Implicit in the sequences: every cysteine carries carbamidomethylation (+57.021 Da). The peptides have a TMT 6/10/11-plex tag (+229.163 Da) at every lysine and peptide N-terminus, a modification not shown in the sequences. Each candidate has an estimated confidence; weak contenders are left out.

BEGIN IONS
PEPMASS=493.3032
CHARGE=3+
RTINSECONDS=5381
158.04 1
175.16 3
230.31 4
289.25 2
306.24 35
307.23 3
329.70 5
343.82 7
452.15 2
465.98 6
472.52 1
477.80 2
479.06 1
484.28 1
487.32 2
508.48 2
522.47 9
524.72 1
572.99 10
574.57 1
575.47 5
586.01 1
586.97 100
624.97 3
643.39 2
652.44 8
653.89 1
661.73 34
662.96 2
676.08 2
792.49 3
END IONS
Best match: VKPFLEMR [high, 98%]
Chemical formula: C63[13C]8H118N14[15N]2O15S | Calculated mass: 1476.8892 Da | Error: -1.0 ppm | Cleavages seen: 6 of 7 | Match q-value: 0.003 | Taxon: Paratrimastix pyriformis | Measured neutral mass: 1476.888 Da | Residues whose order the peaks leave open: P3-F4
Fragment matches: y1 (175.16); y2-NH3 (289.25); y2 (306.24); b2^2+ (343.82); b4^2+ (465.98); b5^2+ (522.47); y7^2+ (575.47); b6^2+ (586.97); b7^2+ (652.44); y6 (792.49)

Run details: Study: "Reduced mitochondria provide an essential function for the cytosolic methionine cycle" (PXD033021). Biological source: Paratrimastix pyriformis. Sample details: material: cells; tmt channels: differential centrifugation subcellular fractions (LOPIT). Cleaved with trypsin. MS2 spectra: CID, acquired on Orbitrap Fusion. The fragment scans are low resolution (about ±0.5 m/z).